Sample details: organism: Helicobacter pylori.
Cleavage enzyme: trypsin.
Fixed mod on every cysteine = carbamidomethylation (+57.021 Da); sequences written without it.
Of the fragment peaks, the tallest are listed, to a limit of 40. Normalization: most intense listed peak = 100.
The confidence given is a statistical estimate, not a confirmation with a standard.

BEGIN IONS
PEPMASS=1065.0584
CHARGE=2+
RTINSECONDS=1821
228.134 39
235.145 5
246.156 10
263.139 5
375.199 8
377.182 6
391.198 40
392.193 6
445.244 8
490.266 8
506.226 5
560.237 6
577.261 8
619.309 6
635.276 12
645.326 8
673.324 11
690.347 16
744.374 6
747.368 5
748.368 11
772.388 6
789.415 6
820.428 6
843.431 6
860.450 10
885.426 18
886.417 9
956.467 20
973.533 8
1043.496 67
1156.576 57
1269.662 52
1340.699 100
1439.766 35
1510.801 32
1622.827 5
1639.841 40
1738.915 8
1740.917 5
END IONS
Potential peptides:
1. LNYVEAVALISAHIMEEAR (very strong, 99%)
Molecular formula: C94H153N25O29S; Calculated monoisotopic mass: 2128.0987 Da; Share of listed intensity explained: 93%; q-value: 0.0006; From protein: Urease subunit alpha (ureA, P14916); Protein's organism: Helicobacter pylori; Precursor neutral mass: 2128.102 Da
Fragment annotation: 246.156 y2; 375.199 y3; 635.276 y5; 748.368 y6; 885.426 y7; 956.467 y8; 1043.496 y9; 1156.576 y10; 1269.662 y11; 1340.699 y12; 1439.766 y13; 1510.801 y14; 1639.841 y15; 820.428 y15 2+; 1738.915 y16; 228.134 b2; 391.198 b3; 490.266 b4; 619.309 b5; 690.347 b6; 789.415 b7; 860.450 b8; 973.533 b9; 1622.827 y15-NH3; 673.324 b6-NH3; 772.388 b7-NH3; 843.431 b8-NH3; 235.145 int(YV-CO); 263.139 int(YV); 377.182 int(NYV); 506.226 int(NYVE); 886.417 y7 isotope